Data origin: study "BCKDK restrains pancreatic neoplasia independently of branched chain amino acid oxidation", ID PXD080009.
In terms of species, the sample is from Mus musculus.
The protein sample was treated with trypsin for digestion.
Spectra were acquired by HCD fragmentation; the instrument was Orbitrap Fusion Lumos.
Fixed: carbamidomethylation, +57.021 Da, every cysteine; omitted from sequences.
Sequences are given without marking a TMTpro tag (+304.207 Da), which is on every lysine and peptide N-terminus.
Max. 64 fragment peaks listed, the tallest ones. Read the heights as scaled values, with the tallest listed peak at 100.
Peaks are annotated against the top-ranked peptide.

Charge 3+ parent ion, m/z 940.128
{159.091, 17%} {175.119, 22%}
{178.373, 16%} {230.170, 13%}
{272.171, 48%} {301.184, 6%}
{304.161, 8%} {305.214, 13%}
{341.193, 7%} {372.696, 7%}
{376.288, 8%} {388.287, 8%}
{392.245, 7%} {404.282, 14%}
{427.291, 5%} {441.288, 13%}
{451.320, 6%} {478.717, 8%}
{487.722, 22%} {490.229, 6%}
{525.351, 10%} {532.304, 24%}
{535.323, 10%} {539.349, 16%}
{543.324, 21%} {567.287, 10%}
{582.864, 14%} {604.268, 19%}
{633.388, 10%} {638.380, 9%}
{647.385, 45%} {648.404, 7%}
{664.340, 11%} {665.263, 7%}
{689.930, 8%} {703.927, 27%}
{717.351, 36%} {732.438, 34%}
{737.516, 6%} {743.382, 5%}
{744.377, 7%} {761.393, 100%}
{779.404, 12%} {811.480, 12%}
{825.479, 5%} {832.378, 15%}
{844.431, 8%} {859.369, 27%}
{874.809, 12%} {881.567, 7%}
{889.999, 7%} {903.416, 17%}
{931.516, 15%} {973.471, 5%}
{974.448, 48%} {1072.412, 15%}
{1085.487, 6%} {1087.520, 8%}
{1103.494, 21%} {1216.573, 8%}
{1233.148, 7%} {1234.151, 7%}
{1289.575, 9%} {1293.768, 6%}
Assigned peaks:
m/z 175.119: y1 +R
m/z 272.171: y2 +P
m/z 665.263: y5 +PES[Phospho]
m/z 859.369: y7 +PP
m/z 737.516: b1 +K
m/z 881.567: b3 +GS
m/z 441.288: b3^2
m/z 539.349: b5^2 +PV
m/z 582.864: b6^2 +S
m/z 1293.768: b7 +E
m/z 647.385: b7^2
m/z 703.927: b8^2 +I
m/z 732.438: b9^2 +G
m/z 825.479: b10^2 +W
m/z 889.999: b11^2 +E
m/z 341.193: y3-98
m/z 567.287: y5-98
m/z 664.340: y6-98
m/z 761.393: y7-98
m/z 638.380: b7-18^2
m/z 931.516: b12-98^2
m/z 159.091: immonium W
m/z 305.214: intact tag
Proposed sequence: KGSPVSEIGWET[Phospho]PPPES[Phospho]PR, probability 99%
Calculated mass: 2817.3637 Da
Backbone bonds with an ion: 13 of 18
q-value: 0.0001
Organism: Mus musculus
Neutral mass: 2817.362 Da